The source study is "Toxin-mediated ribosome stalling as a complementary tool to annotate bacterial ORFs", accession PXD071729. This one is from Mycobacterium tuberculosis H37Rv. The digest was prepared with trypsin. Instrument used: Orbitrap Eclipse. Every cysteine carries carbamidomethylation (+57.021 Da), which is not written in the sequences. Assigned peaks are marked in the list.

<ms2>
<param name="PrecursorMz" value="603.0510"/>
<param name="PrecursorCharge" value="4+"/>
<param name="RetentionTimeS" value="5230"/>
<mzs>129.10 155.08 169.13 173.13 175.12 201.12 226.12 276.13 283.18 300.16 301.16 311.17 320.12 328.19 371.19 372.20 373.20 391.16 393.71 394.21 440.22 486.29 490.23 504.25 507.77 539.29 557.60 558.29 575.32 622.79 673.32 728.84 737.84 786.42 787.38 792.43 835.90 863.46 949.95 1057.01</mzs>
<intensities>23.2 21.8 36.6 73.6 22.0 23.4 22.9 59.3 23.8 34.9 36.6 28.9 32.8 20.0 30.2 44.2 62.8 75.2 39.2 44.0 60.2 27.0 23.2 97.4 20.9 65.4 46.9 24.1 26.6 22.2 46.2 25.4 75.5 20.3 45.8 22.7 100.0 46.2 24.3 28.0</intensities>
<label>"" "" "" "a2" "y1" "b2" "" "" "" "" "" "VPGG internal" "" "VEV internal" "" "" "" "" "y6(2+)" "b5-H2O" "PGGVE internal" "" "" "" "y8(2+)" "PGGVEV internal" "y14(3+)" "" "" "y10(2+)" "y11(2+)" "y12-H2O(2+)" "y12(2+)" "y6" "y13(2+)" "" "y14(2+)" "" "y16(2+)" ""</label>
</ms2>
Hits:
1. TVPGGVEVPVETDDIDHFGNRR - probable
Formula: C103H161N31O36 | Calculated monoisotopic mass: 2408.1721 Da | Matched intensity: 50% | Cleavages seen: 10 of 21 | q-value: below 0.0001 | Protein's organism: Mycobacterium tuberculosis | Precursor neutral mass: 2408.175 Da | Residues the ladder does not order: T1-V2, P3-V6, E7-V8, I15-D16, H17-R21